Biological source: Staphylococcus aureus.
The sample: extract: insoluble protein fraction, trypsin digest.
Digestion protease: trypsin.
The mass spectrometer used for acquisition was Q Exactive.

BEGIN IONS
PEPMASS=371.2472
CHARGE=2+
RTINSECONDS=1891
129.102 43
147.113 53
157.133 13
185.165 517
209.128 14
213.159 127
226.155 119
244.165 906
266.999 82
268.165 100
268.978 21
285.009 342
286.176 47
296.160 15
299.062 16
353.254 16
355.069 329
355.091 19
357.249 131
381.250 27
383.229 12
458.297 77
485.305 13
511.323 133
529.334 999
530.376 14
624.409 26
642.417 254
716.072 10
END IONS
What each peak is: 147.11 y1 +K, 244.17 y2 +P, 357.25 y3 +L, 458.30 y4 +T, 529.33 y5 +A, 642.42 y6 +I, 213.16 b2 +VI, 129.10 y1-H2O, 226.16 y2-H2O, 511.32 y5-H2O, 624.41 y6-H2O, 185.17 a2, 268.17 IAT-H2O internal, 286.18 IAT internal, 383.23 ATLP internal
Proposed peptide: VIATLPK
Reliability: 0.99
PTMs: none | Formula: C35H64N8O9 | Share of listed intensity explained: 79% | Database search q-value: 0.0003 | Protein match: Large ribosomal subunit protein uL24 (rplX, P60734) | Residues: 23-29 | Species: Staphylococcus aureus